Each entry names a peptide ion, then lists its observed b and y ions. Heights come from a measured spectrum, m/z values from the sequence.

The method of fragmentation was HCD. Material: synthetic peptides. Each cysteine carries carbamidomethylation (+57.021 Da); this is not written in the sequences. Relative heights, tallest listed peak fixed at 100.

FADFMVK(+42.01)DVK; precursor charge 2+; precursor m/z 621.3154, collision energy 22
    147.1128 [13] y(1)
    219.1128 [58] b(2)
    246.1812 [12] y(2)
    334.1397 [43] b(3)
    361.2082 [14] y(3)
    454.7491 [3] y(7)++
    481.2082 [13] b(4)
    512.2626 [8] y(8)++
    531.3137 [28] y(4)
    547.7812 [3] y(9)++
    612.2487 [9] b(5)
    630.3821 [43] y(5)
    711.3171 [11] b(6)
    761.4226 [45] y(6)
    881.4226 [8] b(7)
    908.4910 [33] y(7)
    996.4495 [8] b(8)
    1023.5179 [100] y(8)
    1094.5551 [19] y(9)
    1095.5179 [13] b(9)

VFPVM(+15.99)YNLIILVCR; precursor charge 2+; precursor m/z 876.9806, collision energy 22
    247.1441 [2] b(2)
    335.1496 [3] y(2)
    434.2180 [2] y(3)
    547.3021 [3] y(4)
    590.3007 [2] b(5)
    655.8516 [1] y(10)++
    660.3862 [3] y(5)
    753.9122 [100] y(12)++
    773.4702 [2] y(6)
    827.4464 [5] y(13)++
    886.5543 [1] y(7)
    1000.5972 [2] y(8)
    1093.5751 [1] b(9)
    1163.6605 [3] y(9)
    1206.6592 [2] b(10)
    1310.6959 [4] y(10)
    1319.7432 [1] b(11)
    1506.8171 [4] y(12)

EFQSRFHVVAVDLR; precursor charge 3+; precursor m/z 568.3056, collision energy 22
    175.1190 [5] y(1)
    277.1183 [11] b(2)
    288.2030 [39] y(2)
    386.2398 [3] y(7)++
    403.2299 [5] y(3)
    454.7693 [5] y(8)++
    466.7223 [63] b(7)++
    516.2565 [100] b(8)++
    565.7907 [50] b(9)++
    573.3355 [55] y(5)
    601.3093 [21] b(10)++
    606.3540 [3] y(10)++
    649.8701 [16] y(11)++
    672.4039 [82] y(6)
    708.3569 [42] b(12)++
    713.8993 [26] y(12)++
    771.4723 [18] y(7)
    795.3784 [8] b(6)
    932.4373 [11] b(7)

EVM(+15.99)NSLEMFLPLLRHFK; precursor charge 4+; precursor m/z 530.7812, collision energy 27
    147.1128 [1] y(1)
    229.1183 [4] b(2)
    294.1812 [3] y(2)
    376.1537 [3] b(3)
    390.9097 [4] y(9)+++
    431.2401 [1] y(3)
    434.5899 [9] y(10)+++
    455.7847 [58] y(7)++
    490.1966 [2] b(4)
    512.3267 [32] y(8)++
    577.2286 [38] b(5)
    585.8610 [74] y(9)++
    587.3412 [4] y(4)
    651.3812 [86] y(10)++
    690.3127 [7] b(6)
    700.4253 [2] y(5)
    715.9025 [100] y(11)++
    772.4445 [4] y(12)++
    813.5094 [1] y(6)
    815.9605 [1] y(13)++
    819.3553 [9] b(7)
    910.5621 [22] y(7)
    950.3958 [2] b(8)
    1023.6462 [1] y(8)

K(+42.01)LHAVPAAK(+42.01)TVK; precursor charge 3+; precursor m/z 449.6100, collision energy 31
    147.1128 [17] y(1)
    211.1315 [3] b(3)++
    246.1812 [9] y(2)
    246.6501 [10] b(4)++
    259.1708 [1] y(4)++
    284.1969 [5] b(2)
    294.6894 [2] y(5)++
    296.1843 [8] b(5)++
    344.7107 [5] b(6)++
    347.2289 [20] y(3)
    378.7343 [99] y(7)++
    421.2558 [80] b(3)
    492.2929 [98] b(4)
    517.3344 [27] y(4)
    588.3715 [68] y(5)
    591.3613 [100] b(5)
    659.4086 [66] y(6)
    756.4614 [63] y(7)
    759.4512 [7] b(7)
    830.4883 [1] b(8)

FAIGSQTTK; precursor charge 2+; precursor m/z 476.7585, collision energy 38
    147.1128 [20] y(1)
    219.1128 [51] b(2)
    248.1605 [29] y(2)
    349.2082 [40] y(3)
    477.2667 [7] y(4)
    564.2988 [20] y(5)
    604.3090 [5] b(6)
    621.3203 [100] y(6)
    734.4043 [50] y(7)
    805.4414 [20] y(8)